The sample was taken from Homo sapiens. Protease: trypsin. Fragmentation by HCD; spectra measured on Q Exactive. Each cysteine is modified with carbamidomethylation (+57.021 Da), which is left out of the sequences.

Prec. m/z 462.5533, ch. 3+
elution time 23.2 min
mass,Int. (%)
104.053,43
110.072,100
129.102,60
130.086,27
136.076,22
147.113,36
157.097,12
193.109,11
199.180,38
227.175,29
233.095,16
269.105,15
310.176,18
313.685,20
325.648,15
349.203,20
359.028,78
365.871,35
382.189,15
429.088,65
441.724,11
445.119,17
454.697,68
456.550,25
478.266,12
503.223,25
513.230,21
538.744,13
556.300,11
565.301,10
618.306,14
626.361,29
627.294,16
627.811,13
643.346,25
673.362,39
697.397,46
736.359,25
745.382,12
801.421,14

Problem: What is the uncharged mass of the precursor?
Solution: Mass (neutral) 1384.638 Da, computed as (m/z − 1.00728) × 3.

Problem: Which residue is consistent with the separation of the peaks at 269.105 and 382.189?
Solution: The two peaks differ by 113.084; this matches leucine or isoleucine (L/I), residue mass 113.084.

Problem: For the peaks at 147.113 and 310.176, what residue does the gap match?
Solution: Spacing 163.063 -> tyrosine (Y), residue mass 163.063.

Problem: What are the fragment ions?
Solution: 147.113 y1 +K, 310.176 y2 +Y, 478.266 y4 +PA, 736.359 y7 +SGN, 269.105 b2 +HM, 382.189 b3 +I, 513.230 b4 +M, 325.648 b5²⁺ +H, 454.697 b8²⁺ +SGN, 503.223 b9²⁺ +P, 538.744 b10²⁺ +A, 129.102 y1-H2O, 130.086 y1-NH3, 456.550 prec-H2O³⁺, 104.053 Imm-M, 110.072 Imm-H, 136.076 Imm-Y

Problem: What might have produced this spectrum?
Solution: HMIMHSGNPAYK, 0.99

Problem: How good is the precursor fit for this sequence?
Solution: Compared with the calculated m/z (462.5533), the error amounts to 0.0 ppm.

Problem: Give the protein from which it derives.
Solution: Zinc finger protein 669 (ZNF669, Q96BR6), residues 240 to 251.

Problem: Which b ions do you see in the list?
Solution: b2, b3, b4, b5, b8, b9 and b10.

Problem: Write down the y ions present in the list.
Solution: y1, y2, y4 and y7.